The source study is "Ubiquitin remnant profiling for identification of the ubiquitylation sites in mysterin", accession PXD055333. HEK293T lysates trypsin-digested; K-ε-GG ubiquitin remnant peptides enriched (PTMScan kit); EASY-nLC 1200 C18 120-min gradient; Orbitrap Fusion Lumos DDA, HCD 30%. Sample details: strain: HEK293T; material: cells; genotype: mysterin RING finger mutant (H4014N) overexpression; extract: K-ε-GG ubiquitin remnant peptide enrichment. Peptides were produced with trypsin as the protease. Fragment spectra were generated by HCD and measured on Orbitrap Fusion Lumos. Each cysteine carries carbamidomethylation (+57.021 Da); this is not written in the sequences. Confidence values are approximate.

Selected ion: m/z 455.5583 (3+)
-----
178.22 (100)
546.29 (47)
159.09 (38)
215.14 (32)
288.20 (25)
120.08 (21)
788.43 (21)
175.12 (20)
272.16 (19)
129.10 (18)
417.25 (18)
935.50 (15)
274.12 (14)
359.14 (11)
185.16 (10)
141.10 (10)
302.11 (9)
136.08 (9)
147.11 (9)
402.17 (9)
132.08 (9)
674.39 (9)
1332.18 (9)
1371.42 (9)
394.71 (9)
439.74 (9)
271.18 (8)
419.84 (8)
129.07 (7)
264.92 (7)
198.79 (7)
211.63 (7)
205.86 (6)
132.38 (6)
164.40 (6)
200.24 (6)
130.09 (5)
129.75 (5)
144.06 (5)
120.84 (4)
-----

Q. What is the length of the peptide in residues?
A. It has 10 residues.

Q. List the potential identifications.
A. AGDWFK[GG]EELR
Estimated confidence: almost certain, 99%
Next best: none

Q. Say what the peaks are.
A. {"y4+": 546.29, "imm(W)": 159.09, "y2+": 288.20, "imm(F)": 120.08, "y5+": 788.43, "y1+": 175.12, "y3+": 417.25, "y6+": 935.50, "internal GDW": 359.14, "y5++": 394.71, "y2-NH3+": 271.18, "b2+": 129.07}

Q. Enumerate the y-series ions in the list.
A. y1, y2, y3, y4, y5 and y6.